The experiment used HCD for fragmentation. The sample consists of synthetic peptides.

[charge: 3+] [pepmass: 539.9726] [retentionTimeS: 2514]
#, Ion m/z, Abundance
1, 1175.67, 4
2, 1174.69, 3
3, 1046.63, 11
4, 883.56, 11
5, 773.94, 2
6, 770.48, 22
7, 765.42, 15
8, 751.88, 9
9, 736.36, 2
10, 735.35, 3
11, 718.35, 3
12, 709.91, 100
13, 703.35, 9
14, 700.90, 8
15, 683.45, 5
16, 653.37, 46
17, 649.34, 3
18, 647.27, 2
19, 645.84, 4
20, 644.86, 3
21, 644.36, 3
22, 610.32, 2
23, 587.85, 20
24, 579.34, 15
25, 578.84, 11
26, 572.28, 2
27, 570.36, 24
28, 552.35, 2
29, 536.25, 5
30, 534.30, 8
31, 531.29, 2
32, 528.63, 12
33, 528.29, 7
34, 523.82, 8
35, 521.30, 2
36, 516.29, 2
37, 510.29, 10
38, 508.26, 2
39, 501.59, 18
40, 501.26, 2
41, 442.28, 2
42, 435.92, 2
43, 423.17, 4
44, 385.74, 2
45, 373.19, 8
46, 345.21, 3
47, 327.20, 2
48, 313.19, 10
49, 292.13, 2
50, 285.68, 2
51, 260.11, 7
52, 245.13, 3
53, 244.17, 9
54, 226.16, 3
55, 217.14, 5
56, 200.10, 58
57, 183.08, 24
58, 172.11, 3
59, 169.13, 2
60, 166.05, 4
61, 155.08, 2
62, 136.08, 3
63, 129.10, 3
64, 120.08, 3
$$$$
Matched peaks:
y1-18	129.10
immonium Y	136.08
a2	172.11
b2-17	183.08
b2	200.10
int(LM-28)	217.14
y2-18	226.16
y2	244.17
int(LM)	245.13
int(MQ)	260.11
y5(2+)	285.68
int(QY)	292.13
b3	313.19
y3-18	327.20
y3	345.21
int(QLM)	373.19
y7(2+)	385.74
int(MQY)	423.17
y11(3+)	435.92
y8(2+)	442.28
y13(3+)	516.29
y9(2+)	523.82
precursor-17(3+)	534.30
int(LMQY)	536.25
y5-18	552.35
y5	570.36
y10-18(2+)	578.84
y10-17(2+)	579.34
y10(2+)	587.85
y11-18(2+)	644.36
y11-17(2+)	644.86
y11(2+)	653.37
y6	683.45
y12-18(2+)	700.90
y12(2+)	709.91
b6	735.35
y13-17(2+)	765.42
y7	770.48
y13(2+)	773.94
y8	883.56
y9	1046.63
y10	1174.69
Candidates:
1. AQLMQYLSLPKTPK | 99%
Mods: none
Measured neutral mass: 1616.896 Da